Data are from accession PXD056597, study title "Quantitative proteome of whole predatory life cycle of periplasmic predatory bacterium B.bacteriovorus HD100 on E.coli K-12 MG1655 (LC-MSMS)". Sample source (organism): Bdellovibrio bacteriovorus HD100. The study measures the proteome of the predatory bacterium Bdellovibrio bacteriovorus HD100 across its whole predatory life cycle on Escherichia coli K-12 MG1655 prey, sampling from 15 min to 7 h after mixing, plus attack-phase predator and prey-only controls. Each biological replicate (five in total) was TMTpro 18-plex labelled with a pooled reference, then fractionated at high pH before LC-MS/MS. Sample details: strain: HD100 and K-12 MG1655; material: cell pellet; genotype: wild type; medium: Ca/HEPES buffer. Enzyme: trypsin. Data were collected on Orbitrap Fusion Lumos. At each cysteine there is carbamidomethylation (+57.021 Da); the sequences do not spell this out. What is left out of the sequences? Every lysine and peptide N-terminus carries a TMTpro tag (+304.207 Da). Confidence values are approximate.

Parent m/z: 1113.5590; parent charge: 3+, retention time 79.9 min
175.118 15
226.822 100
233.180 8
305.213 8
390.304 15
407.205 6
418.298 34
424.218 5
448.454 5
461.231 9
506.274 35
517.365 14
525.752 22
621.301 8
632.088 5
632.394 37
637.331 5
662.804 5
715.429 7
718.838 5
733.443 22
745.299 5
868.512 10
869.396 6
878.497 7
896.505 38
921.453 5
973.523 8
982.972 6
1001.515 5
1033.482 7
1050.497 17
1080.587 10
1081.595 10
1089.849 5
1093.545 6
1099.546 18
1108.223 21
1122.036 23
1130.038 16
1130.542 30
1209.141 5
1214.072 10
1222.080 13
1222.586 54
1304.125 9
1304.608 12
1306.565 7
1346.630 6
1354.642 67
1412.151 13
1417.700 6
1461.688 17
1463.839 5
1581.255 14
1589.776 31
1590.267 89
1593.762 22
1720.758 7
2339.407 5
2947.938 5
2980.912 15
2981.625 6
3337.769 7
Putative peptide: LVDTYPSPPTQVNWLGTDESGRDVMTR (confidence 99%)
Elemental formula: C139[13C]7H229N37[15N]2O48S
Precursor mass error: -0.7 ppm
Measured neutral mass: 3337.655 Da
Order not shown by the fragments: P6-S7, P8-W14, L15-D18, S20-R22, M25-T26
Labelled peaks: {"175.12": "y1", "407.21": "y3", "506.27": "y4", "621.30": "y5", "921.45": "y8", "461.23": "y8++", "1050.50": "y9", "525.75": "y9++", "718.84": "y13++", "1130.04": "y20++", "1222.08": "y22++", "418.30": "b1", "517.37": "b2", "632.39": "b3", "733.44": "b4", "896.51": "b5", "1080.59": "b7", "1306.57": "y12-NH3", "715.43": "b4-H2O", "878.50": "b5-H2O", "390.30": "a1", "868.51": "a5", "424.22": "int(PPTQ)", "637.33": "int(PPTQVN)", "305.21": "cleaved tag", "1081.60": "b7 isotope", "1130.54": "y20++ isotope"}